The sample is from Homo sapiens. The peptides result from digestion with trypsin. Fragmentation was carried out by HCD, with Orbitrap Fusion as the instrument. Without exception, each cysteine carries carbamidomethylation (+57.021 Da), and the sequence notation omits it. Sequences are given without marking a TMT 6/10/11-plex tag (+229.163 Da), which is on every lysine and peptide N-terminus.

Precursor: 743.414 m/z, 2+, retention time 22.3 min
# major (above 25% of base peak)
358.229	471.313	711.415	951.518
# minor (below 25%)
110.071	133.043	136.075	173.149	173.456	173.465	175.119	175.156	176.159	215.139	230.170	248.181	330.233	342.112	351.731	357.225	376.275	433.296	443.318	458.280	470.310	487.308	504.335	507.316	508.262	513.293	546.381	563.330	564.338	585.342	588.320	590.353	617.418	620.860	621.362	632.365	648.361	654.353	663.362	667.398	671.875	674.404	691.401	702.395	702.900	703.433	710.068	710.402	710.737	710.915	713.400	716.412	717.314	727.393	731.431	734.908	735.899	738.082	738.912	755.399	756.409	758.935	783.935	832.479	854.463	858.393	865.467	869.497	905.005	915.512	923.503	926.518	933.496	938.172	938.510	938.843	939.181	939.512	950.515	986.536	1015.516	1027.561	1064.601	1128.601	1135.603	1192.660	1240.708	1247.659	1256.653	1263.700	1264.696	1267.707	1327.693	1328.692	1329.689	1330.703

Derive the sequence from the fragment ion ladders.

The precursor ion (m/z 743.414, charge 2+) has a neutral mass of 1484.813 Da.

y series | from C-terminus | start H2O + H+ (19.018):
y1 376.275: +357.257 = K(+229.16)
y2 507.316: +131.041 = M
y3 654.353: +147.037 = M(+15.99)
y4 755.399: +101.046 = T
y6 1015.516: +260.117 = perhaps L/I + M(+15.99), or P + Y (order unknown)
y7 1128.601: +113.085 = L/I
Going from the last y ion to the whole peptide (MH+): 357.22 = Q with the terminal +229.16

b series, read from the N-terminus, beginning at a proton (1.007):
b1 358.229: +357.222 = Q with the terminal +229.16
b2 471.313: +113.084 = L/I
b4 731.431: +260.118 = perhaps L/I + M(+15.99), or P + Y (order unknown)
b5 832.479: +101.048 = T
Mass difference, last b ion to MH+ minus H2O: 635.33 = residues left unassigned

These singly charged ions give only part of the sequence: QL[260.118 Da]TM[+15.9949]MK. L stands for leucine or isoleucine, which have the same mass.

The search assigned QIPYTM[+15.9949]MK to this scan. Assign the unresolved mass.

260.118 = PY (calculated 260.116)
Total: 1484.814 Da calculated, 1484.813 Da from the precursor.

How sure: 95%
Interpreted peaks: parent-CH4SO(2+) (711.415), y6-CH4SO (951.518), b1 (358.229), b2 (471.313), tag ion (230.170), y6 (1015.516), a2 (443.318), a1 (330.233), y1 (376.275), y7-CH4SO (1064.601), y4-CH4SO (691.401), y7 (1128.601), y2 (507.316), y3-CH4SO (590.353), y5-CH4SO (854.463), b4 (731.431), y4 (755.399), y6(2+) (508.262), parent-NH3(2+) (734.908), b6-CH4SO (915.512), b5 (832.479), y3 (654.353), a4 (703.433), imm. Y (136.075)